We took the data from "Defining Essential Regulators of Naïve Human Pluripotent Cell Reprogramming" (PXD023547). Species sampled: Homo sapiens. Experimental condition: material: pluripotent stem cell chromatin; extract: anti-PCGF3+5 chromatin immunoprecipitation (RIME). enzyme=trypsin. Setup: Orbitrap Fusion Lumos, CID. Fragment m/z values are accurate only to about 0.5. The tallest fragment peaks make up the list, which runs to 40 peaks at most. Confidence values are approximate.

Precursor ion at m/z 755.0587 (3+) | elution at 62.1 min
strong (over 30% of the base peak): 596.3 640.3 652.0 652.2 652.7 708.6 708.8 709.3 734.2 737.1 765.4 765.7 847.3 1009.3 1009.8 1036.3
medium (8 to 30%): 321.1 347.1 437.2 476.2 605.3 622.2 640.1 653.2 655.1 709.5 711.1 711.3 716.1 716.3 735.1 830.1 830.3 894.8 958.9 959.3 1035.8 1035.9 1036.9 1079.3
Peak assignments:
347.1: y3+
476.2: y4+
605.3: y5+
734.2: y6+
847.3: y7+
652.2: b7++
709.3: b8++
765.4: b9++
830.1: b10++
894.8: b11++
958.9: b12++
1009.8: b13++
716.1: y6-H2O+
1035.9: b14-H2O++
735.1: y6+ M+1
Proposed sequence: (tmtpro)-QQEIEEK(glut)LIEEETAR
Posterior probability: 0.85
PTMs: a TMTpro tag on the N-terminus and glutarylation on K7
Formula: C90[13C]7H160N22[15N]2O37
Mass error: -0.4 ppm
Share of listed intensity explained: 37%
Bonds covered: 7 of 14
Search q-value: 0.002
Protein: Arginine and glutamate-rich protein 1 (ARGLU1, Q9NWB6)
Protein positions: 118-132
Taxon: Homo sapiens